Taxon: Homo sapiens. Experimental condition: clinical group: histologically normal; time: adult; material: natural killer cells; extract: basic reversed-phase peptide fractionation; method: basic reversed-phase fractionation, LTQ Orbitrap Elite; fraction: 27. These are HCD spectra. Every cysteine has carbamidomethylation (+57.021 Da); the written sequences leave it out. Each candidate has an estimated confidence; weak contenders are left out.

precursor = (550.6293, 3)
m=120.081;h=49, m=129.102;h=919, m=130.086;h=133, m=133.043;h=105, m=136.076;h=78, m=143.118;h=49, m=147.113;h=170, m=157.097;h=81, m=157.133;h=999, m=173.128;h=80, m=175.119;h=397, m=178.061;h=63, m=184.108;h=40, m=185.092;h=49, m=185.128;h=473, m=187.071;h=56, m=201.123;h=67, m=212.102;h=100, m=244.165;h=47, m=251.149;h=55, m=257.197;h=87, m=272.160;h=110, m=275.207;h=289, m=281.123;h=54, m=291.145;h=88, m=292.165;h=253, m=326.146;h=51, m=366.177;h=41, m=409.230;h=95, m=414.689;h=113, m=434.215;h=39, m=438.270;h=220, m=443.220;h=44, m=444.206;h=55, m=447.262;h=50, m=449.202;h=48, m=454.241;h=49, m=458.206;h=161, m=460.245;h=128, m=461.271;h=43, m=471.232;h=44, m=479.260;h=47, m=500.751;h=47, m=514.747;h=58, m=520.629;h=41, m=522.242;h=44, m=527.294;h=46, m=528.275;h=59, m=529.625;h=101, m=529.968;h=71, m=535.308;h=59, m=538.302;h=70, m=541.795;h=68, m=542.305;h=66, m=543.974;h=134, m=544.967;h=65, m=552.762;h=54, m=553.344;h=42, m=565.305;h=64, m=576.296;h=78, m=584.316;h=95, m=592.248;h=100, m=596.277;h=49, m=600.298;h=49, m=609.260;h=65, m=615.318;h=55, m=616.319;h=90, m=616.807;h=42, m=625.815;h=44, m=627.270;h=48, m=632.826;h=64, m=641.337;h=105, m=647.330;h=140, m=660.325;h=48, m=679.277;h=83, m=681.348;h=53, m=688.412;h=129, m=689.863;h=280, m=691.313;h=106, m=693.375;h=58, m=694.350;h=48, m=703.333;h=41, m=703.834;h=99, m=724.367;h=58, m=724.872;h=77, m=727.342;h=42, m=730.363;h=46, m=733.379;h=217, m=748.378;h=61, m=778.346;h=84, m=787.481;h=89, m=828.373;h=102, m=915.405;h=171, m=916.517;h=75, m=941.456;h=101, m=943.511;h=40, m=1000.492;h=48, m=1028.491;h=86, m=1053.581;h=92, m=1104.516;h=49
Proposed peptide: ALSPNNHEVHIYKK - 99%
Mods: none | Molecular formula: C74H116N22O21 | Mass error: -1.5 ppm | Backbone bonds with an ion: 11 of 13 | Organism: Homo sapiens | Stretches of unproven order: A1-L2, H10-I11
Annotation:
129.102	y1-H2O
130.086	y1-NH3
136.076	Y immonium
147.113	y1
157.133	a2
185.128	b2
244.165	a3
257.197	y2-H2O
272.160	b3
275.207	y2
326.146	internal PNN
366.177	internal HEV
438.270	y3
460.245	y11+++
479.260	internal EVHI
527.294	y8++
542.305	internal HIYK
584.316	y9++
592.248	internal PNNHE
632.826	y10-NH3++
641.337	y10++
681.348	y11-NH3++
688.412	y5
689.863	y11++
691.313	internal PNNHEV
724.367	y12-H2O++
724.872	y12-NH3++
733.379	y12++
787.481	y6
916.517	y7
1053.581	y8